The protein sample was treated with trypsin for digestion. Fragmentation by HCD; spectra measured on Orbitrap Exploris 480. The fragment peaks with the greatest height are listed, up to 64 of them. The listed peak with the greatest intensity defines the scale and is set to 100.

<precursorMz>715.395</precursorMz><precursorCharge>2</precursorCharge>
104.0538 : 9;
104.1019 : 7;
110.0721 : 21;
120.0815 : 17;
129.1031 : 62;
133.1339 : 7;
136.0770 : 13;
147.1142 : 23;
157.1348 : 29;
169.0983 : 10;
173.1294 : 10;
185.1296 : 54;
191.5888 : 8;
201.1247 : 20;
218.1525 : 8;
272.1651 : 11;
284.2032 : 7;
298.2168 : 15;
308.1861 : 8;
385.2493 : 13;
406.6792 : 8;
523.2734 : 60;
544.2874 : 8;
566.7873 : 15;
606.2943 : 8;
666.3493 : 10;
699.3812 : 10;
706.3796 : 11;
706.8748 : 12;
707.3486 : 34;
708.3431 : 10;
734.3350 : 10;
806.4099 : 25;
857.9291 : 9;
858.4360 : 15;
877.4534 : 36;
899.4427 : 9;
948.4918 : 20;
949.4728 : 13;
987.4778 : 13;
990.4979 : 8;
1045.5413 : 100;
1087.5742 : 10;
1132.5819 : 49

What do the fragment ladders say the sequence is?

Precursor m/z = 715.395, charge = 2+, neutral mass = 1428.775 Da.

Take water plus a proton (19.018) as the start and read the y series from the C-terminus:
y1 147.1142: +128.0964 = K
y2 218.1525: +71.0383 = A
y 606.2943: +388.1418 = an open gap
y 707.3486: +101.0543 = T
y 806.4099: +99.0613 = V
y 877.4534: +71.0435 = A
y 948.4918: +71.0384 = A
y 1045.5413: +97.0495 = P
y 1132.5819: +87.0406 = S
Beyond the last y ion, up to the whole peptide (MH+): 297.20 = an open gap

Start at 1.007 (a proton) and follow the b series from the N-terminus:
b2 185.1296: +184.1223 = maybe A + L/I; order not shown
b3 298.2168: +113.0872 = L/I
b4 385.2493: +87.0325 = S

That gives [gap 184.1223]LSPAAVT[gap 388.1418]AK; these steps do not settle the rest. Each L may be isoleucine.

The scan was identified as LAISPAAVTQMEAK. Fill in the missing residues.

184.1223: LA, 184.121 by calculation
388.1418: QME, 388.142 by calculation
The peptide's calculated mass is 1428.765 Da.

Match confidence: secure
Fragment assignments: y10 1045.5413; y1-H2O 129.1031; y10²⁺ 523.2734; b2 185.1296; y11 1132.5819; y8 877.4534; y6 707.3486; a2 157.1348; y7 806.4099; y1 147.1142; y2-NH3 201.1247; y9 948.4918; b3 298.2168; y11²⁺ 566.7873; b4 385.2493; prec-NH3²⁺ 706.8748; prec-H2O²⁺ 706.3796; int AIS 272.1651; int PA 169.0983; imm(M) 104.0538; y5 606.2943; y2 218.1525